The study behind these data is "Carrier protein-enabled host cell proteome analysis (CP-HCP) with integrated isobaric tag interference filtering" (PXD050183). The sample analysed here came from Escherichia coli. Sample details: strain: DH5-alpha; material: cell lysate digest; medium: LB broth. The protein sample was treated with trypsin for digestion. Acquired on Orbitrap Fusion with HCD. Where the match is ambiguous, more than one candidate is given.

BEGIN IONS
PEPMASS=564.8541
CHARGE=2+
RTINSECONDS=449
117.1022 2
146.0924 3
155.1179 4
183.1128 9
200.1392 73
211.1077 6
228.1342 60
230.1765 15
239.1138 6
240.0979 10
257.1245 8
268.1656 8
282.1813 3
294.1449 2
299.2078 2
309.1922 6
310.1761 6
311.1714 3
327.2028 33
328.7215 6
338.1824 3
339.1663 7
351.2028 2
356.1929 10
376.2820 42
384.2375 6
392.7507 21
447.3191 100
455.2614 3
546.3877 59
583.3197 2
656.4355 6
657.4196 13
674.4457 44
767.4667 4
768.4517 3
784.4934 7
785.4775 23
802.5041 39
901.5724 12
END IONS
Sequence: NLVQQVAK(tmt) (prob. 0.99)
Precursor error: +6.3 ppm | Explained intensity: 82% | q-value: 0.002 | Protein: Malate dehydrogenase (mdh, P61891) | Residues: 100-107 | Protein's organism: Escherichia coli | Observed mass: 1127.694 Da | Order not fixed by the main ion series: N1-L2
Peak labels:
376.2820	y1
447.3191	y2
546.3877	y3
674.4457	y4
802.5041	y5
901.5724	y6
228.1342	b2
327.2028	b3
455.2614	b4
583.3197	b5
656.4355	y4-18
657.4196	y4-17
785.4775	y5-17
211.1077	b2-17
309.1922	b3-18
310.1761	b3-17
200.1392	a2
299.2078	a3
257.1245	internal QQ
356.1929	internal VQQ